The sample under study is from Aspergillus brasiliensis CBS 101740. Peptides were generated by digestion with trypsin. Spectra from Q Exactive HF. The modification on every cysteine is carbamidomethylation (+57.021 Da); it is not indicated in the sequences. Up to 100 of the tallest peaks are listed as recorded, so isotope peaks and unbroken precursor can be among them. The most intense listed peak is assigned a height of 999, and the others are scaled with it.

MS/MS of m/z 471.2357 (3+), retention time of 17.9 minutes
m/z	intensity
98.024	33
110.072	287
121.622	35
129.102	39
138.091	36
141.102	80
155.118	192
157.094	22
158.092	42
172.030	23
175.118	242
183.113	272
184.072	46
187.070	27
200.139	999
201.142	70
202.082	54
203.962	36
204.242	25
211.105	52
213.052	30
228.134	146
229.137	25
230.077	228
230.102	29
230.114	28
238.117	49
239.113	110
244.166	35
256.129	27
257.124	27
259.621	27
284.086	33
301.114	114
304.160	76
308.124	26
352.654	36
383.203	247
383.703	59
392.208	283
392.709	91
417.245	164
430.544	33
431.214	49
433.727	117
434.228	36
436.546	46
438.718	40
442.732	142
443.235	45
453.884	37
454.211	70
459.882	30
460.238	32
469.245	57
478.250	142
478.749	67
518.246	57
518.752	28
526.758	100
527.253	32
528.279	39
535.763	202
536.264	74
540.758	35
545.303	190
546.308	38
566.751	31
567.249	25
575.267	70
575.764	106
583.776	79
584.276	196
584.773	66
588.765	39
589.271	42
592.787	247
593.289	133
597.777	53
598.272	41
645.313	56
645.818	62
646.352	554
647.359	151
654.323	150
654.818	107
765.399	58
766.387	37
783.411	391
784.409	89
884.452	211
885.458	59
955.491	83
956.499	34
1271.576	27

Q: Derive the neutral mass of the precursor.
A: Result 1410.685 Da; calc: (m/z − 1.00728) × 3.

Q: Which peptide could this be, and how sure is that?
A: NLNDATHTQLER (almost certain)

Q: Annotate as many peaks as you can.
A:
* 200.139 = a2
* 646.352 = y5
* 783.411 = y6
* 110.072 = immonium H
* 392.208 = y6(2+)
* 383.203 = y6-18(2+)
* 592.787 = y10(2+)
* 175.118 = y1
* 230.077 = int(ND)
* 884.452 = y7
* 535.763 = y9(2+)
* 584.276 = y10-17(2+)
* 545.303 = y4
* 417.245 = y3
* 647.359 = y5+i
* 228.134 = b2
* 478.250 = y8(2+)
* 442.732 = y7(2+)
* 593.289 = y10(2+)+i
* 433.727 = y7-18(2+)
* 301.114 = int(NDA)
* 239.113 = int(TH)
* 526.758 = y9-18(2+)
* 392.709 = y6(2+)+i
* 784.409 = y6+i
* 955.491 = y8
* 583.776 = y10-18(2+)
* 304.160 = y2
* 536.264 = y9(2+)+i
* 201.142 = a2+i
* 478.749 = y8(2+)+i
* 584.773 = y10-17(2+)+i
* 383.703 = y6-18(2+)+i
* 885.458 = y7+i
* 765.399 = y6-18
* 469.245 = y8-18(2+)
* 202.082 = int(ND-28)
* 211.105 = b2-17
* 443.235 = y7(2+)+i
* 158.092 = y1-17
* 528.279 = y4-17
* 546.308 = y4+i
* 766.387 = y6-17
* 434.228 = y7-18(2+)+i
* 956.499 = y8+i
* 527.253 = y9-17(2+)
* 230.114 = int(TQ)
* 187.070 = int(DA)
* 229.137 = b2+i

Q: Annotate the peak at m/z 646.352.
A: The signal at m/z 646.352 corresponds to y5, namely the last 5 residues (TQLER), charge 1+.

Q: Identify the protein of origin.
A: Cholesterol oxidase (ASPBRDRAFT_204420, A0A1L9URA2), residues 1165 to 1176.

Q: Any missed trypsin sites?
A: Missed cleavages: none.

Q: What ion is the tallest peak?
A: That's a2 at m/z 200.139, in other words the first 2 residues (NL), charge 1+, minus CO.